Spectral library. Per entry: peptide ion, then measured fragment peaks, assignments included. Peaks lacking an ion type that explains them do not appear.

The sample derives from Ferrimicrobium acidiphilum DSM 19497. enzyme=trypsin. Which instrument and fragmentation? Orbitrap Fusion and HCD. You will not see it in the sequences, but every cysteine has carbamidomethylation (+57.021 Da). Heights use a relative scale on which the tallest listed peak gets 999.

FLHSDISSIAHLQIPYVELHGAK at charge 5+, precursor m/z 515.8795
233.127 <180>(internal-PY-CO) 261.124 <115>(internal-PY) 275.173 <90>(y3)
300.644 <135>(b5++) 338.520 <98>(y9+++) 338.856 <111>(y9+++ iso1)
340.129 <89>(internal-HSD) 360.192 <121>(internal-PYV) 398.222 <145>(b3)
412.231 <158>(y4) 507.276 <999>(y9++) 525.315 <216>(y5)
582.269 <99>(b5-H2O) 592.666 <316>(y16+++) 600.282 <610>(b5)
621.675 <149>(y17+++) 654.362 <442>(y6) 661.353 <144>(b12++)
713.367 <367>(b6) 716.375 <102>(b13-H2O++) 725.381 <508>(b13++)
753.427 <579>(y7) 781.921 <194>(b14++) 916.493 <340>(y8)
1013.547 <743>(y9)
Estimated confidence: firm